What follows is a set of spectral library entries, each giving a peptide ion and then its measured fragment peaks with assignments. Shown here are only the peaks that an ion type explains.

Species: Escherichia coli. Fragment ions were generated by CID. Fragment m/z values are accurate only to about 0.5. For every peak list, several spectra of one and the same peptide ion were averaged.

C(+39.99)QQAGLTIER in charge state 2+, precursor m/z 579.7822
175.10 [28] y1
304.20 [302] y2
383.20 [65] b3-NH3
400.20 [100] b3
417.30 [260] y3
418.40 [99] y3 13C
444.40 [72] y8 2+
471.20 [435] b4
518.30 [1000] y4
519.30 [424] y4 13C
528.10 [265] b5
570.90 [508] p-H2O 2+
631.60 [117] y5
632.50 [37] y5 13C
641.10 [707] b6
642.20 [310] b6 13C
670.50 [47] y6-H2O
688.50 [463] y6
742.30 [179] b7
759.40 [75] y7
855.30 [100] b8
984.40 [27] b9
Confidence in the match: 99%

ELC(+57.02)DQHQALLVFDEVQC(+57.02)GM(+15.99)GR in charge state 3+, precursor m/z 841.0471
436.30 [315] y4
596.30 [1000] y5
597.20 [183] y5 13C
604.80 [310] b10 2+
654.30 [312] b11 2+
707.30 [289] y18 3+ or y6-NH3
724.30 [895] y6
725.20 [375] y6 13C
728.00 [246] b12 2+
785.20 [302] b13 2+
899.40 [384] b15 2+
952.30 [379] y8
954.60 [205] b16-H2O 2+
963.60 [677] b16 2+
1043.50 [744] b17 2+
1067.30 [499] y9
1068.30 [330] y9 13C
1072.30 [294] b18 2+
1145.60 [909] b19 2+
1174.40 [269] b20 2+
1190.60 [223] b10-H2O
1214.30 [382] y10
1307.60 [418] b11
1308.50 [246] b11 13C
Confidence in the match: 99%

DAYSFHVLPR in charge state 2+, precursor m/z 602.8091
272.30 [309] y2
311.50 [159] y5 2+
385.30 [551] y3
428.40 [241] y7 2+
437.30 [84] b4
484.30 [706] y4
485.40 [154] y4 13C
501.00 [144] y8-H2O 2+
509.90 [558] y8 2+
545.50 [821] y9 2+
621.40 [1000] y5
622.40 [302] y5 13C
693.30 [121] a6
721.40 [317] b6
722.40 [159] b6 13C
768.50 [500] y6
769.50 [237] y6 13C
820.40 [347] b7
821.50 [166] b7 13C
855.60 [653] y7
856.50 [288] y7 13C
933.50 [345] b8
934.50 [151] b8 13C
1018.70 [117] y8
Confidence in the match: 99%

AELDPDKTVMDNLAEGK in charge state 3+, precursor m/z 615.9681
201.00 [71] b2
404.30 [99] y4
429.20 [81] b4
439.20 [162] y8 2+
476.30 [156] b9-H2O 2+
485.20 [110] b9 2+
550.80 [65] b10 2+
709.50 [561] y13 2+
722.00 [129] b13 2+
746.40 [189] y7
757.20 [94] b14 2+
767.00 [369] y14 2+
813.00 [72] b15-H2O 2+
822.00 [130] b15 2+
823.50 [1000] y15 2+
870.40 [108] b8
877.30 [447] y8
878.40 [111] y8 13C
969.40 [172] b9
Confidence in the match: 99%